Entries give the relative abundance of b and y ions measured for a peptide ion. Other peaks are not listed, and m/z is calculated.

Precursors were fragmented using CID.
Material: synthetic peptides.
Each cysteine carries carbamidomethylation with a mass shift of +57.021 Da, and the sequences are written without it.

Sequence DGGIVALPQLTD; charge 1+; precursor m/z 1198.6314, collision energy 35
- MZ=513.2667|INT=2 = b6
- MZ=573.2878|INT=100 = y5
- MZ=626.3508|INT=16 = b7
- MZ=686.3719|INT=15 = y6
- MZ=757.4091|INT=10 = y7
- MZ=851.4622|INT=6 = b9
- MZ=856.4775|INT=4 = y8
- MZ=964.5462|INT=36 = b10
- MZ=1026.5830|INT=1 = y10
- MZ=1065.5939|INT=32 = b11

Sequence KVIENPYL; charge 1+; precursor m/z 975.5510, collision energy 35
- MZ=295.1652|INT=7 = y2
- MZ=341.2547|INT=7 = b3
- MZ=392.2180|INT=45 = y3
- MZ=470.2973|INT=31 = b4
- MZ=506.2609|INT=40 = y4
- MZ=584.3402|INT=52 = b5
- MZ=635.3035|INT=7 = y5
- MZ=681.3930|INT=26 = b6
- MZ=748.3876|INT=14 = y6
- MZ=844.4564|INT=100 = b7
- MZ=847.4560|INT=10 = y7

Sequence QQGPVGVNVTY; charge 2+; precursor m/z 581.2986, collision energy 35
- MZ=182.0812|INT=14 = y1
- MZ=283.1288|INT=57 = y2
- MZ=382.1973|INT=14 = y3
- MZ=411.1987|INT=3 = b4
- MZ=496.2402|INT=75 = y4
- MZ=510.2671|INT=18 = b5
- MZ=567.2885|INT=7 = b6
- MZ=595.3086|INT=3 = y5
- MZ=652.3301|INT=18 = y6
- MZ=666.3569|INT=100 = b7
- MZ=751.3985|INT=1 = y7
- MZ=780.3999|INT=26 = b8
- MZ=879.4683|INT=69 = b9
- MZ=980.5160|INT=35 = b10

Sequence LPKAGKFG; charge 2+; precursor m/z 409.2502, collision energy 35
- MZ=211.1441|INT=7 = b2
- MZ=223.1077|INT=12 = y2
- MZ=298.2000|INT=2 = b6^2
- MZ=304.1818|INT=77 = y6^2
- MZ=339.2391|INT=6 = b3
- MZ=351.2027|INT=4 = y3
- MZ=352.7081|INT=100 = y7^2
- MZ=371.7342|INT=20 = b7^2
- MZ=467.2976|INT=1 = b5
- MZ=479.2613|INT=26 = y5
- MZ=595.3926|INT=16 = b6
- MZ=607.3562|INT=22 = y6
- MZ=704.4090|INT=14 = y7

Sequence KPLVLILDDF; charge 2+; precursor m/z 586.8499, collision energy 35
- MZ=166.0863|INT=3 = y1
- MZ=226.1550|INT=3 = b2
- MZ=281.1132|INT=28 = y2
- MZ=339.2391|INT=4 = b3
- MZ=389.2835|INT=3 = b7^2
- MZ=396.1401|INT=13 = y3
- MZ=438.3075|INT=51 = b4
- MZ=446.7969|INT=5 = b8^2
- MZ=504.3104|INT=43 = b9^2
- MZ=509.2242|INT=52 = y4
- MZ=551.3915|INT=33 = b5
- MZ=622.3083|INT=20 = y5
- MZ=664.4756|INT=100 = b6
- MZ=735.3923|INT=39 = y6
- MZ=777.5597|INT=70 = b7
- MZ=834.4608|INT=4 = y7
- MZ=892.5866|INT=49 = b8
- MZ=947.5448|INT=3 = y8
- MZ=1007.6136|INT=57 = b9

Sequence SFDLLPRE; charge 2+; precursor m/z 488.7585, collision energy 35
- MZ=235.1077|INT=23 = b2
- MZ=304.1616|INT=3 = y2
- MZ=350.1347|INT=28 = b3
- MZ=371.7083|INT=1 = y6^2
- MZ=401.2143|INT=100 = y3
- MZ=415.2320|INT=3 = b7^2
- MZ=445.2425|INT=8 = y7^2
- MZ=463.2187|INT=34 = b4
- MZ=514.2984|INT=53 = y4
- MZ=576.3028|INT=59 = b5
- MZ=627.3824|INT=20 = y5
- MZ=673.3555|INT=2 = b6
- MZ=742.4094|INT=65 = y6
- MZ=829.4567|INT=4 = b7

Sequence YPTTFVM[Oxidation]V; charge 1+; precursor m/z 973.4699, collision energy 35
- MZ=362.1711|INT=3 = b3
- MZ=364.1901|INT=8 = y3
- MZ=463.2187|INT=6 = b4
- MZ=511.2585|INT=13 = y4
- MZ=610.2871|INT=30 = b5
- MZ=612.3062|INT=13 = y5
- MZ=709.3555|INT=100 = b6
- MZ=713.3538|INT=5 = y6
- MZ=810.4066|INT=14 = y7
- MZ=856.3909|INT=41 = b7

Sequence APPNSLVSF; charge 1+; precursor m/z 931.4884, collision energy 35
- MZ=380.1928|INT=7 = b4
- MZ=465.2708|INT=4 = y4
- MZ=467.2249|INT=5 = b5
- MZ=552.3028|INT=12 = y5
- MZ=580.3090|INT=40 = b6
- MZ=666.3457|INT=2 = y6
- MZ=679.3774|INT=100 = b7
- MZ=763.3985|INT=72 = y7
- MZ=766.4094|INT=86 = b8
- MZ=860.4512|INT=35 = y8

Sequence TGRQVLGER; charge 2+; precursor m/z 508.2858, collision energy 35
- MZ=159.0764|INT=2 = b2
- MZ=175.1190|INT=48 = y1
- MZ=237.6372|INT=4 = y4^2
- MZ=271.6559|INT=4 = b5^2
- MZ=287.1714|INT=4 = y5^2
- MZ=304.1616|INT=2 = y2
- MZ=315.1775|INT=13 = b3
- MZ=351.2007|INT=4 = y6^2
- MZ=356.7086|INT=2 = b7^2
- MZ=361.1830|INT=17 = y3
- MZ=421.2299|INT=13 = b8^2
- MZ=429.2512|INT=9 = y7^2
- MZ=443.2361|INT=17 = b4
- MZ=457.7620|INT=11 = y8^2
- MZ=474.2671|INT=35 = y4
- MZ=542.3045|INT=11 = b5
- MZ=573.3355|INT=20 = y5
- MZ=655.3886|INT=26 = b6
- MZ=701.3940|INT=31 = y6
- MZ=712.4100|INT=11 = b7
- MZ=841.4526|INT=100 = b8

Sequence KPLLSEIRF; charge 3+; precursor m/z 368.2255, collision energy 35
- MZ=166.0863|INT=11 = y1
- MZ=218.1394|INT=12 = y3^2
- MZ=226.1550|INT=10 = b2
- MZ=226.6652|INT=9 = b4^2
- MZ=270.1812|INT=23 = b5^2
- MZ=282.6606|INT=17 = y4^2
- MZ=322.1874|INT=23 = y2
- MZ=326.1767|INT=95 = y5^2
- MZ=334.7025|INT=44 = b6^2
- MZ=339.2391|INT=12 = b3
- MZ=382.7187|INT=5 = y6^2
- MZ=391.2445|INT=17 = b7^2
- MZ=435.2714|INT=100 = y3
- MZ=439.2607|INT=11 = y7^2
- MZ=452.3231|INT=57 = b4
- MZ=469.2951|INT=31 = b8^2
- MZ=487.7871|INT=1 = y8^2
- MZ=539.3552|INT=20 = b5
- MZ=564.3140|INT=39 = y4
- MZ=651.3461|INT=15 = y5
- MZ=668.3978|INT=12 = b6

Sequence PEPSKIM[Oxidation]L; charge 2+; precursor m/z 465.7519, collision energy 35
- MZ=227.1026|INT=40 = b2
- MZ=279.1373|INT=2 = y2
- MZ=352.7042|INT=11 = y6^2
- MZ=392.2214|INT=4 = y3
- MZ=400.2046|INT=14 = b7^2
- MZ=704.4011|INT=100 = y6
- MZ=799.4019|INT=2 = b7
- MZ=833.4437|INT=1 = y7

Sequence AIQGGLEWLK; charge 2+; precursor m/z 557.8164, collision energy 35
- MZ=185.1284|INT=9 = b2
- MZ=260.1969|INT=3 = y2
- MZ=313.1870|INT=16 = b3
- MZ=370.2085|INT=5 = b4
- MZ=401.7265|INT=1 = y7^2
- MZ=427.2299|INT=4 = b5
- MZ=446.2762|INT=10 = y3
- MZ=465.7558|INT=100 = y8^2
- MZ=522.2979|INT=6 = y9^2
- MZ=540.3140|INT=16 = b6
- MZ=575.3188|INT=11 = y4
- MZ=669.3566|INT=5 = b7
- MZ=688.4028|INT=4 = y5
- MZ=745.4243|INT=13 = y6
- MZ=802.4457|INT=67 = y7
- MZ=855.4359|INT=4 = b8
- MZ=930.5043|INT=35 = y8
- MZ=968.5200|INT=14 = b9

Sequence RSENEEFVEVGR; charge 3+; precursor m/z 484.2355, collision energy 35
- MZ=175.1190|INT=2 = y1
- MZ=230.6293|INT=3 = y4^2
- MZ=232.1404|INT=21 = y2
- MZ=244.1404|INT=1 = b2
- MZ=280.1635|INT=24 = y5^2
- MZ=308.6379|INT=5 = b5^2
- MZ=331.2088|INT=38 = y3
- MZ=353.6978|INT=35 = y6^2
- MZ=373.1830|INT=29 = b3
- MZ=418.2191|INT=4 = y7^2
- MZ=446.6934|INT=41 = b7^2
- MZ=460.2514|INT=100 = y4
- MZ=487.2259|INT=2 = b4
- MZ=496.2276|INT=57 = b8^2
- MZ=559.3198|INT=53 = y5
- MZ=560.7489|INT=43 = b9^2
- MZ=610.2831|INT=33 = b10^2
- MZ=616.2686|INT=12 = b5
- MZ=638.7938|INT=3 = b11^2
- MZ=706.3882|INT=29 = y6
- MZ=745.3111|INT=41 = b6
- MZ=835.4308|INT=2 = y7
- MZ=892.3795|INT=32 = b7
- MZ=991.4479|INT=4 = b8
- MZ=1120.4906|INT=2 = b9

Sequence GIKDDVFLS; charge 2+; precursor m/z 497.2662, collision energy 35
- MZ=171.1128|INT=1 = b2
- MZ=219.1339|INT=7 = y2
- MZ=299.2078|INT=2 = b3
- MZ=366.2024|INT=7 = y3
- MZ=388.2029|INT=3 = b7^2
- MZ=444.7449|INT=100 = b8^2
- MZ=465.2708|INT=1 = y4
- MZ=628.3301|INT=13 = b6
- MZ=695.3246|INT=1 = y6
- MZ=775.3985|INT=35 = b7
- MZ=823.4196|INT=6 = y7
- MZ=888.4825|INT=11 = b8